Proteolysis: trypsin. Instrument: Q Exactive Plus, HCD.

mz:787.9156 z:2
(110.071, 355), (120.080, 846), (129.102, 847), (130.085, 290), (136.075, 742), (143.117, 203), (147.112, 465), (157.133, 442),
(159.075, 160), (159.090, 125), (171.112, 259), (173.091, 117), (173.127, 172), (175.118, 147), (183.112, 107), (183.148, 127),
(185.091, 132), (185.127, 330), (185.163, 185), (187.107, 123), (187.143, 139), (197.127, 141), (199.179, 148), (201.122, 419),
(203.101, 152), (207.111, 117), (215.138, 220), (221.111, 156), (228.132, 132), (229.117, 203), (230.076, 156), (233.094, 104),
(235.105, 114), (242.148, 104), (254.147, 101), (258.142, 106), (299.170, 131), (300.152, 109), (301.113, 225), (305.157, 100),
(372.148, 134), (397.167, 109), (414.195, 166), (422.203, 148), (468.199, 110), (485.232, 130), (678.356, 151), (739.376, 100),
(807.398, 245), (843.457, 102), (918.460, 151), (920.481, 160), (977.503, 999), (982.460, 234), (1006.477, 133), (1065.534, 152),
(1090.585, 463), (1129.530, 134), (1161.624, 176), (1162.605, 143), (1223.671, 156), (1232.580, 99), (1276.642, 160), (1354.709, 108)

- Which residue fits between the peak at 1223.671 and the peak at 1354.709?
  With a residue mass of 131.040, methionine (M) matches the gap of 131.038.

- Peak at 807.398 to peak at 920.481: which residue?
  The distance between the peaks is 113.083, which fits the residue mass of leucine or isoleucine (L/I), 113.084.

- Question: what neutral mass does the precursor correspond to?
  The expression (m/z − 1.00728) × 2 evaluates to 1573.817 Da.

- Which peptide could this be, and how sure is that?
  ALNDALGIERGLMTT [high, 99%]

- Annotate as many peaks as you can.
  157.133 (a2), 185.127 (b2), 203.101 (y2-18), 221.111 (y2), 242.148 (internal ALG), 299.170 (b3), 300.152 (internal DAL), 301.113 (internal NDA), 397.167 (b4-17), 414.195 (b4), 485.232 (b5), 678.356 (y6), 807.398 (y7), 920.481 (y8), 977.503 (y9), 1090.585 (y10), 1161.624 (y11), 1223.671 (b12), 1276.642 (y12), 1354.709 (b13)

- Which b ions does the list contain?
  b2, b3, b4, b5, b12 and b13.